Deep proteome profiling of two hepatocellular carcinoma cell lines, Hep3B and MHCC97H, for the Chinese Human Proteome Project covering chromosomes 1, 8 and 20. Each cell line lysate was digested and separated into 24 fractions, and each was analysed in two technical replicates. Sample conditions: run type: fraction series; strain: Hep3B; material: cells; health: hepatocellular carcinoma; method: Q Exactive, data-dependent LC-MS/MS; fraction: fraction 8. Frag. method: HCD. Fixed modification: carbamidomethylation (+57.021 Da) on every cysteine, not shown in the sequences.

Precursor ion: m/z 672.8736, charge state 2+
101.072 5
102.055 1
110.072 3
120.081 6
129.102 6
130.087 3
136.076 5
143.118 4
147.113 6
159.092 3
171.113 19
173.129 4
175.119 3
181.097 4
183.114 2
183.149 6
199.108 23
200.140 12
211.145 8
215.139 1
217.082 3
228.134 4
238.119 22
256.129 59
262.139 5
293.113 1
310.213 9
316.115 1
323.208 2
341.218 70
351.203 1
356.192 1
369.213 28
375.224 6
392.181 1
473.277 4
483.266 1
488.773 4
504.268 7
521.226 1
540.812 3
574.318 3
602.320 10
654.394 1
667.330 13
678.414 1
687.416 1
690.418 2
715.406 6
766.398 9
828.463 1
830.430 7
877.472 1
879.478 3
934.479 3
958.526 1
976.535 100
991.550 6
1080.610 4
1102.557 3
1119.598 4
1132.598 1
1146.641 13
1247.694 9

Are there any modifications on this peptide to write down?
Yes, it carries deamidation on N11.

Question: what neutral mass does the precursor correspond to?
In daltons, 1343.733, from (m/z − 1.00728) × 2.

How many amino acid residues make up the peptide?
Its length is 12 residues.

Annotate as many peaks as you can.
y1 at 147.113, y2 at 262.139, y3 at 375.224, y4 at 504.268, y5 at 667.330, y6 at 766.398, y7 at 879.478, y8 at 976.535, y8++ at 488.773, y10 at 1146.641, y11 at 1247.694, b2 at 199.108, b3 at 256.129, b4 at 369.213, b7 at 678.414, y1-H2O at 129.102, y1-NH3 at 130.087, y8-H2O at 958.526, b2-H2O at 181.097, b3-H2O at 238.119, b4-H2O at 351.203, a2 at 171.113, a3 at 228.134, a4 at 341.218, int(IP-CO) at 183.149, int(IP) at 211.145, int(YE) at 293.113, int(PIV) at 310.213, int(VYE) at 392.181, int(PIVY) at 473.277, int(YELN[Deamidated]) at 521.226, int(PIVYE) at 602.320, int(PIVYEL) at 715.406, imm(E) at 102.055, imm(Y) at 136.076

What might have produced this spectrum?
PTGIPIVYELN[Deamidated]K
P(correct): 0.99